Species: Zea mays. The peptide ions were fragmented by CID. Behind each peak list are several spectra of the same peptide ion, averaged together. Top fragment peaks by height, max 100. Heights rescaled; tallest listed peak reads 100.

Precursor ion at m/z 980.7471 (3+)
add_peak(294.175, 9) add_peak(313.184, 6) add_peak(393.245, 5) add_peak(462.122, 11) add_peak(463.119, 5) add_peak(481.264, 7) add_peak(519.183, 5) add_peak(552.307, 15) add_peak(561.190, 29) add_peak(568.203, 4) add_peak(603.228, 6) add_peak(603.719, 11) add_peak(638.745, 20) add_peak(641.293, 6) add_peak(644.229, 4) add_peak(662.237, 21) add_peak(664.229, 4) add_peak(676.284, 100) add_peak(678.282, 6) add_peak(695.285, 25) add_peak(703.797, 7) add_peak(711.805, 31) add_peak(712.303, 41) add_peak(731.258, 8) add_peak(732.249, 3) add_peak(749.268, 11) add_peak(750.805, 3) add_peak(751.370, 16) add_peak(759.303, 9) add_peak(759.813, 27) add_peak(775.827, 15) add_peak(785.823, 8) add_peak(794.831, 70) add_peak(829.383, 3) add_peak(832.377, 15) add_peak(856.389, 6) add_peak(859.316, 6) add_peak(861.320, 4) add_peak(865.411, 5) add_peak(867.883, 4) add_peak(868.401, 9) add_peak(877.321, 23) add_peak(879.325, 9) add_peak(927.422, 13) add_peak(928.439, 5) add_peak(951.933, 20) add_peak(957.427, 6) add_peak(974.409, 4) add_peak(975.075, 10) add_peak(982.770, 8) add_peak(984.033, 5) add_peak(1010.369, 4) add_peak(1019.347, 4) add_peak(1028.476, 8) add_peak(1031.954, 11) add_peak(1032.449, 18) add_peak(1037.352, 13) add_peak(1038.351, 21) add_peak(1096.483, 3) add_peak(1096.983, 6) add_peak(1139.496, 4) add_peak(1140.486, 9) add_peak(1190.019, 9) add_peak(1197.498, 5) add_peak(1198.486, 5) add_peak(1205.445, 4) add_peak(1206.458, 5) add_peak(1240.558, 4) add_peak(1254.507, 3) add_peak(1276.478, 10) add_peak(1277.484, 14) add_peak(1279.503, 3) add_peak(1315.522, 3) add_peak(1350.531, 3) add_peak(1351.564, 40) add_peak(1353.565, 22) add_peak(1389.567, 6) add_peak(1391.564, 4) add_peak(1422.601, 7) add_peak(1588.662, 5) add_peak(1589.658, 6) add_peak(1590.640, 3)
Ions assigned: y2 (294.18); y3 (393.25); y6 (751.37); y7 (865.41); y9 (1140.49); y10 (1197.50); y11 (1254.51); y12 (1351.56); y12++ (676.28); y13 (1422.60); y13++ (711.81); y19++ (1032.45); y20++ (1096.48); b4 (462.12); b5 (561.19); b6 (662.24); b7 (749.27); b8 (877.32); b9 (1037.35); b11 (1205.45); b12 (1276.48); b13 (1389.57); b15 (1589.66); b6-H2O (644.23); b7-H2O (731.26); b8-H2O (859.32); b9-H2O (1019.35); p-NH3+++ (975.08); b4 isotope (463.12); y13++ isotope (712.30); b7-H2O isotope (732.25); y20++ isotope (1096.98); y10 isotope (1198.49); b11 isotope (1206.46); b12 isotope (1277.48); b15 isotope (1590.64)
Candidates:
#1 C[Carbamidomethyl]DADVTSQC[Carbamidomethyl]PAALQ[Deamidated]APGGC[Carbamidomethyl]DNPC[Carbamidomethyl]TVFK	high
Mods: carbamidomethylation on C1, carbamidomethylation on C9, deamidation on Q14, carbamidomethylation on C19 and carbamidomethylation on C23; Elemental formula: C119H186N34O45S4; Monoisotopic mass: 2939.2194 Da; Cleavages seen: 18 of 26; Stretches of unproven order: C1-D4, P10-A11, C19-D20, P22-T24, F26-K27